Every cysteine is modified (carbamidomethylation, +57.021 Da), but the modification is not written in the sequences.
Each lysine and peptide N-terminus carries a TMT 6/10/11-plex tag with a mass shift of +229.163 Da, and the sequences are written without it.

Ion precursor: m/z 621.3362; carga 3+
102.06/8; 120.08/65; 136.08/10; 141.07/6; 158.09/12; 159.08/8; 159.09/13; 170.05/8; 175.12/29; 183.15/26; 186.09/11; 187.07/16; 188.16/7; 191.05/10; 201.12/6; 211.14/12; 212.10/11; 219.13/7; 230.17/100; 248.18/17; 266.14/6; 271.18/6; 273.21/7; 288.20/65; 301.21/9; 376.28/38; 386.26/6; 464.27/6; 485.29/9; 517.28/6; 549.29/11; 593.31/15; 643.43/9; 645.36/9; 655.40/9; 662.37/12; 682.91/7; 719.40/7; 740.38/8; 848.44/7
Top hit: M(+15.99)ATLGEANALLEDLR
Match probability: 99%
Modifications: oxidation on M1
Monoisotopic mass: 1860.9818 Da
Precursor error: +2.7 ppm
Bond coverage: 7 of 14
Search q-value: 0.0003
Marked peaks: 175.12 y1 +R | 288.20 y2 +L | 645.36 y5 +LED | 549.29 b3 +M(+15.99)AT | 662.37 b4 +L | 719.40 b5 +G | 848.44 b6 +E | 158.09 y1-NH3 | 271.18 y2-NH3 | 485.29 b3-CH4SO | 655.40 b5-CH4SO | 102.06 imm E | 230.17 intact tag

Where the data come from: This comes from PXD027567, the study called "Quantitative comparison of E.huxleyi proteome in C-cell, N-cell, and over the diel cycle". Sample organism: Emiliania huxleyi. Protease: trypsin. Fragmentation: HCD; instrument: Q Exactive HF.